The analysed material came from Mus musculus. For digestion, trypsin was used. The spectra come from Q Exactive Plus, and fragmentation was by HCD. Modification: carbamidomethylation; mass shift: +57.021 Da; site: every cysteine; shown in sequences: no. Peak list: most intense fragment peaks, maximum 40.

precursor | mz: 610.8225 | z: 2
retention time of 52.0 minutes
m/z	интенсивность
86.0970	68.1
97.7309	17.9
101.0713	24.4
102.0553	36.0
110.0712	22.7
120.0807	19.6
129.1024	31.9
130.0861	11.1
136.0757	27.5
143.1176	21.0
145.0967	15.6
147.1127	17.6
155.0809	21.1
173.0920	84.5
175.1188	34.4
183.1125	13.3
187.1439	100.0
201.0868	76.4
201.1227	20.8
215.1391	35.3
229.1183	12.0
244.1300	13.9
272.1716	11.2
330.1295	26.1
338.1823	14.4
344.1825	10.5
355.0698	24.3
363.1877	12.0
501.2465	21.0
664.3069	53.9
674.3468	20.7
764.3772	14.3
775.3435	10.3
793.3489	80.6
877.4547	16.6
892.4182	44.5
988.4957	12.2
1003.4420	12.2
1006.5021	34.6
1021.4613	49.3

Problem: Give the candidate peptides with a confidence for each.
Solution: TIELNSTVTDK - 99%

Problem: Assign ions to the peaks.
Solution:
mz,ion
147.1127,y1+
363.1877,y3+
764.3772,y7+
877.4547,y8+
1006.5021,y9+
215.1391,b2+
344.1825,b3+
129.1024,y1-H2O+
130.0861,y1-NH3+
244.1300,y2-H2O+
988.4957,y9-H2O+
187.1439,a2+
86.0970,immonium L/I
102.0553,immonium E
Another precursor seems to contribute: AEEVEYYYR, charge 2, m/z 611.28; its peaks: y1+ 175.1188, b2+ 201.0868, b3+ 330.1295, y2+ 338.1823, y3+ 501.2465, y4+ 664.3069, y5+ 793.3489, y6+ 892.4182, y7+ 1021.4613